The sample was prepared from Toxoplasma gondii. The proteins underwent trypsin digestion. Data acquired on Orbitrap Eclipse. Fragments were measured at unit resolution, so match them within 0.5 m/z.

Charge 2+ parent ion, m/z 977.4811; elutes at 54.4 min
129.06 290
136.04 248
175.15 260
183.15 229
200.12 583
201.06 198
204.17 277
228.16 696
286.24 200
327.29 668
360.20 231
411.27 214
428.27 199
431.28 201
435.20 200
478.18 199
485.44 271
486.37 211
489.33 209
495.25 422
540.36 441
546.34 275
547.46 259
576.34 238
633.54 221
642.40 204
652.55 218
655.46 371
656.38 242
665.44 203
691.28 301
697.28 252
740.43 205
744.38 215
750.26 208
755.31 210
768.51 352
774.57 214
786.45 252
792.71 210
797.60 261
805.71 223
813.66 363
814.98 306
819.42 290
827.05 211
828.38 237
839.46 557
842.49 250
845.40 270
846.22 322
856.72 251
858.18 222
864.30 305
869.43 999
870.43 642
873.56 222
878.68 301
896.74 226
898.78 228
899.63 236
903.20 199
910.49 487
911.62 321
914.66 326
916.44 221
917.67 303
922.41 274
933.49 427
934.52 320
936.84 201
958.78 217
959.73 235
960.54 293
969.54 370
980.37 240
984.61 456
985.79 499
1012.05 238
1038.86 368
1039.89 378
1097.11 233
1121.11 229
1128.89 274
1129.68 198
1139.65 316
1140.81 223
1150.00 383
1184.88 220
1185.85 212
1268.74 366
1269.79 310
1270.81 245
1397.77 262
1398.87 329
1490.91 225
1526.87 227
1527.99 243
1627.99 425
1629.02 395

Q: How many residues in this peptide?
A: Number of residues: 17.

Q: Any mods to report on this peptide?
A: No, none.

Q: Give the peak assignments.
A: 175.15 y1, 540.36 y4, 655.46 y5, 768.51 y6, 839.46 y7, 910.49 y8, 1038.86 y9, 1139.65 y10, 1268.74 y11, 1397.77 y12, 1526.87 y13, 1627.99 y14, 864.30 y15^2+, 228.16 b2, 327.29 b3, 428.27 b4, 916.44 b8, 797.60 b7-18, 899.63 b8-17, 200.12 a2, 411.27 y3 or b4-17, 911.62 y8 13C, 1140.81 y10 13C, 1269.79 y11 13C, 1527.99 y13 13C, 1629.02 y14 13C

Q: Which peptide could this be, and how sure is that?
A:
- NLVTEEETQAAIDEHVR (99%)

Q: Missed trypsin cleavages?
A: Missed cleavages: none.

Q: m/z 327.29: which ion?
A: m/z 327.29, ion b3, the first 3 residues (NLV), charge 1+.

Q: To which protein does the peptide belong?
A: Transmembrane protein (TGME49_225150, S8EXB9), residues 91 to 107.